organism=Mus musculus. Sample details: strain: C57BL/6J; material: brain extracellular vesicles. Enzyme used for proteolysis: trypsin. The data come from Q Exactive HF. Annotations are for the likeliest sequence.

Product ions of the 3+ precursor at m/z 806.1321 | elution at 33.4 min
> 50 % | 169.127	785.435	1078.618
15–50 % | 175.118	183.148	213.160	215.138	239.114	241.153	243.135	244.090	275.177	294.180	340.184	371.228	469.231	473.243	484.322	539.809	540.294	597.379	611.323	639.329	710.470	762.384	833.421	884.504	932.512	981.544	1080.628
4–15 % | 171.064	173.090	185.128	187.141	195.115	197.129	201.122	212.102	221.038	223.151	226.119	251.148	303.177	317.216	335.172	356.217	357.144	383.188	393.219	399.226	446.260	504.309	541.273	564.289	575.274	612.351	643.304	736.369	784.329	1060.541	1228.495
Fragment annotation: 317.22 [y3 +AVK]; 446.26 [y4 +E]; 785.44 [y7 +PIE]; 393.22 [y7^2+]; 884.50 [y8 +V]; 981.54 [y9 +P]; 1078.62 [y10 +P]; 539.81 [y10^2+]; 371.23 [b3 +LKE]; 484.32 [b4 +L]; 710.47 [b6 +II]; 244.09 [internal GGE]; 294.18 [internal VPP]; 340.18 [internal PIE]; 356.22 [internal ELI]; 639.33 [internal PIEEAV]
Peptide call: LKELIITAGGENVPPVPIEEAVK (90%)
Elemental formula: C110H186N26O34 | Monoisotopic mass: 2415.3625 Da | Backbone bonds with an ion: 9 of 22 | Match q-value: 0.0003 | From protein: Long-chain-fatty-acid--CoA ligase ACSBG1 (Acsbg1, Q99PU5) | Protein positions: 563-585 | Protein's organism: Mus musculus | Residues whose order the peaks leave open: L1-E3, T7-V13, P17-E19, A21-K23